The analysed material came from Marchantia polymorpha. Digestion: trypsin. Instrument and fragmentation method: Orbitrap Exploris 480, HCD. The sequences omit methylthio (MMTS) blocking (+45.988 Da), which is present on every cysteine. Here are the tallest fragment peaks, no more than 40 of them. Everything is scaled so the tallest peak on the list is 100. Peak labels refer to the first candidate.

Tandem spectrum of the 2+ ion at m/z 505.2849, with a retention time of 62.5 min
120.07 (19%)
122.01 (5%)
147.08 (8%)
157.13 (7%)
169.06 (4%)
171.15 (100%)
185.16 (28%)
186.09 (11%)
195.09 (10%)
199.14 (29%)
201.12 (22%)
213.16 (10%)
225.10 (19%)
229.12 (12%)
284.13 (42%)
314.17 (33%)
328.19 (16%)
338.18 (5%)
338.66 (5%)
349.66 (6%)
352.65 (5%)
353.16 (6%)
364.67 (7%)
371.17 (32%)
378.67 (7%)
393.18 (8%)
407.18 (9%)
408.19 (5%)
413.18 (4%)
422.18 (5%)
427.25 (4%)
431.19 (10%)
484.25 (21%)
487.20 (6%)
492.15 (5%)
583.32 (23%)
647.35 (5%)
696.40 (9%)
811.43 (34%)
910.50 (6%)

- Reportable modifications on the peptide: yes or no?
  Negative.

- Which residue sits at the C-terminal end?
  Glutamine [Q].

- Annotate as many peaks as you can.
  147.08  y_1
171.15  a_2
185.16  internal IV-CO
199.14  b_2
201.12  internal LS
213.16  internal IV
225.10  internal SH
229.12  internal DI
284.13  y_2
314.17  b_3
328.19  internal VDI
338.18  internal LSH
353.16  y_3-H2O
371.17  y_3
427.25  b_4
484.25  y_4
583.32  y_5
696.40  y_6
811.43  y_7
910.50  y_8

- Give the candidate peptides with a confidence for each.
  VVDIVLSHQ
Match confidence: 0.99

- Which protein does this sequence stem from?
  Uncharacterized protein (AXG93_399s1250, A0A176WL04), residues 939 to 947.

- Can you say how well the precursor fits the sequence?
  Against the calculated m/z of 505.2875, the error is -5.1 ppm.

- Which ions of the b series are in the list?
  b2, b3 and b4.